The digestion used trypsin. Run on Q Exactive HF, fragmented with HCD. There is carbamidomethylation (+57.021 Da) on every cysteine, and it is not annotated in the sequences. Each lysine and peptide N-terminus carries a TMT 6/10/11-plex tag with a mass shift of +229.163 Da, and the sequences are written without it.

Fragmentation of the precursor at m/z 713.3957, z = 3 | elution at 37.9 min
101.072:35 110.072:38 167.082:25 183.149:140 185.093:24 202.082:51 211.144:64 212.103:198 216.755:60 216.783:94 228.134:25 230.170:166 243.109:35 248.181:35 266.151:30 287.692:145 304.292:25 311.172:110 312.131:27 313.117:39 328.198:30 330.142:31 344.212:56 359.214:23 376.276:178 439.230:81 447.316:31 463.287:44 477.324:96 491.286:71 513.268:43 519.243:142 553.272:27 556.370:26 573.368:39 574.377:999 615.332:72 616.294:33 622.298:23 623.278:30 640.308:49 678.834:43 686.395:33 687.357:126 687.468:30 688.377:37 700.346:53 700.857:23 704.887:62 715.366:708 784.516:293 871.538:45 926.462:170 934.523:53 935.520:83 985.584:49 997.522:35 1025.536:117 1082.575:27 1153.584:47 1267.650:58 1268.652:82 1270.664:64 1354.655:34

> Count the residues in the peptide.
It has 15 residues.

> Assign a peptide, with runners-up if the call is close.
ECPVPNVQNSPIPTK (99%)

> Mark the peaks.
Q immonium (101.07), int(SP-H2O) (167.08), int(PI-CO) (183.15), int(SP) (185.09), int(NS) (202.08), int(PI) (211.14), int(PN) (212.10), int(VQ) (228.13), intact tag (230.17), int(QN) (243.11), y3++ (287.69), int(VPN) (311.17), int(QNS-H2O) (312.13), int(QNS) (330.14), b1 (359.21), y1 (376.28), int(PNVQ) (439.23), y2 (477.32), b2 (519.24), int(PNVQN) (553.27), y3-H2O (556.37), y3 (574.38), b3 (616.29), int(PNVQNS) (640.31), y4 (687.47), b4 (715.37), y5 (784.52), y6 (871.54), b6 (926.46), y7 (985.58), b7 (1025.54), b8 (1153.58), b9 (1267.65), b9 iso1 (1268.65), b10 (1354.66)